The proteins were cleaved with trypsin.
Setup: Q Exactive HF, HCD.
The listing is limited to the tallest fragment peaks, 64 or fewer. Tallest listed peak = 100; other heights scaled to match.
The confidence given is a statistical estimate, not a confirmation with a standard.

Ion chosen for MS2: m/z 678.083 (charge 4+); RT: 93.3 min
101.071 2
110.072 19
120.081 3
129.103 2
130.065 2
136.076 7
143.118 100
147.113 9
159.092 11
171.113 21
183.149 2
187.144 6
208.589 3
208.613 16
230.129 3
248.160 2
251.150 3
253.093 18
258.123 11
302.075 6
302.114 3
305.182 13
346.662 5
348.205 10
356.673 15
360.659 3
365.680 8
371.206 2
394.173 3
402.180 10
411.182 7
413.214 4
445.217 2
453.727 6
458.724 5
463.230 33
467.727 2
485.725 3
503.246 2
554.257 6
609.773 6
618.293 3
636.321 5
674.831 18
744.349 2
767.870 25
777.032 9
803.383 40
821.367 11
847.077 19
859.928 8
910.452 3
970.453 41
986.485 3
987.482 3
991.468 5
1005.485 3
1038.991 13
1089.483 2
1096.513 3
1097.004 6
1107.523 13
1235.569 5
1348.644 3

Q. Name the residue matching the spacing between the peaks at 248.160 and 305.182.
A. Gap: 57.022 | Match: glycine (G) | Residue mass: 57.021

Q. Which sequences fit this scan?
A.
  GIPLHDPC[+57.0215]TIAWLQHPEYFEGTK	0.99

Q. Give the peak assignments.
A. 101.07: imm(Q), 110.07: imm(H), 120.08: imm(F), 129.10: y1-H2O, 136.08: imm(Y), 143.12: a2, 147.11: y1, 159.09: imm(W), 171.11: b2, 208.61: y4-H2O^2+, 230.13: internal AW-CO, 248.16: y2, 251.15: internal LH, 253.09: internal HD, 258.12: internal AW, 305.18: y3, 348.21: internal PLH, 371.21: internal IAW, 463.23: internal PLHD, 485.73: y8^2+, 554.26: y9^2+, 609.77: y10-NH3^2+, 618.29: y10^2+, 674.83: y11^2+, 744.35: y6, 767.87: y12^2+, 777.03: y19^3+, 803.38: y13^2+, 847.08: y21^3+, 859.93: y14^2+, 910.45: y15^2+, 970.45: y8, 991.47: b9, 1038.99: y17^2+, 1089.48: y9-H2O, 1096.51: y18^2+, 1107.52: y9, 1235.57: y10, 1348.64: y11

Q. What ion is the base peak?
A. You are looking at a2 at m/z 143.118, which corresponds to the first 2 residues (GI), charge 1+, minus CO.

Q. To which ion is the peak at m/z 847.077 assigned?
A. m/z 847.077 is labelled y21^3+, which refers to the last 21 residues (PLHDPCTIAWLQHPEYFEGTK), charge 3+.

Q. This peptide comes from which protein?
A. Pyrimidine-specific ribonucleoside hydrolase RihA (BSQ49_11080, A0A3Q8CY80, Liquorilactobacillus hordei), residues 235 to 257.

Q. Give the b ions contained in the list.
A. b2 and b9.